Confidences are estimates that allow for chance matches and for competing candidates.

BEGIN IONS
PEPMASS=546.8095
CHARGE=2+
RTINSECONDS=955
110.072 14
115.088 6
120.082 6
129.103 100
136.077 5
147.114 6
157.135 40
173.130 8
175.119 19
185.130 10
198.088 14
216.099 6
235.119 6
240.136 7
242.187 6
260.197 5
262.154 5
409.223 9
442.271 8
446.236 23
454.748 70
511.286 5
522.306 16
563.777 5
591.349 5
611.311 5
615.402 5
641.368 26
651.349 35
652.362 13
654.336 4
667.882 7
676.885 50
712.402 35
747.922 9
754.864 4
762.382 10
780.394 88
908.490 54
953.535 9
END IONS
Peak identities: 120.082 is imm(F), 157.135 is a2, 175.119 is y1, 185.130 is b2, 242.187 is internal IK, 262.154 is y2, 409.223 is y3, 442.271 is b4, 446.236 is y7-NH3^2+, 454.748 is y7^2+, 511.286 is y8^2+, 522.306 is y4, 651.349 is y5, 762.382 is y6-H2O, 780.394 is y6, 908.490 is y7
Candidate: AIKEEIFSR [0.99]
PTMs: none; Molecular formula: C49H81N13O15; Calculated monoisotopic mass: 1091.5975 Da; Explained intensity: 53%; Cleavages seen: 8 of 8; Source protein: 2-dehydro-3-deoxy-phosphogluconate aldolase (DEACI_3294, A0A8S0Y402); Taxon: Acididesulfobacillus acetoxydans; Peptide ends: one end was not made by the enzyme; Order taken from the database: none

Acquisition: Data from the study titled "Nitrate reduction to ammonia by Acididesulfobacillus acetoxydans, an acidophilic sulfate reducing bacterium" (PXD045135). The sample derives from Acididesulfobacillus acetoxydans. Experimental condition: strain: DSM 29876; material: cells; medium: anoxic basal medium with glycerol and yeast extract; time: mid-exponential phase; treatment: sulfate as electron acceptor (20 mM sulfate). Protein cleavage by trypsin. Instrument and fragmentation method: Orbitrap Exploris 480, HCD.